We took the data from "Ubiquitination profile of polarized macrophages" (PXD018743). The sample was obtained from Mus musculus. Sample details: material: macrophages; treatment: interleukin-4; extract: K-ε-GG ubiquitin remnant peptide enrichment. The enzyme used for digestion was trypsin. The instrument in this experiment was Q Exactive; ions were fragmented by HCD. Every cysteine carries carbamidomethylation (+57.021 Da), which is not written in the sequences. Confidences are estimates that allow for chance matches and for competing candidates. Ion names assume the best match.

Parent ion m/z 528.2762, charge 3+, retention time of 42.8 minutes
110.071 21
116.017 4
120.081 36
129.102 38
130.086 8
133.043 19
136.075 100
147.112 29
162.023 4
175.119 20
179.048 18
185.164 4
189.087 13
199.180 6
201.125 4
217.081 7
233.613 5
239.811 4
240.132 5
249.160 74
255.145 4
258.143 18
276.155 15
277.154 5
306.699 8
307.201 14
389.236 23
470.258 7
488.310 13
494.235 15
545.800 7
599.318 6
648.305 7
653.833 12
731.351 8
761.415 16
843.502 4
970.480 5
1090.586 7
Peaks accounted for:
y1+ +K: 147.112
y2+ +E: 276.155
y3+ +I: 389.236
y4+ +V: 488.310
y6+ +CL: 761.415
y8+ +SK(gg): 1090.586
y8++: 545.800
y10++ +SE: 653.833
b2+ +YI: 277.154
y1-H2O+: 129.102
y1-NH3+: 130.086
y2-H2O+: 258.143
a2+: 249.160
internal-SE-CO: 189.087
internal-SE: 217.081
imm. C(cam): 133.043
imm. Y: 136.075
Assignment: YISESK(gg)CLVIEK - high
Modified residues: a diglycine remnant of ubiquitin on K6; Theoretical neutral mass: 1581.8072 Da; Precursor error: -0.3 ppm; Matched intensity: 66%; Bonds covered: 7 of 11; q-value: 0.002; From protein: Heat shock 70 kDa protein 14 (Hspa14, Q99M31); Species: Mus musculus; Observed mass: 1581.807 Da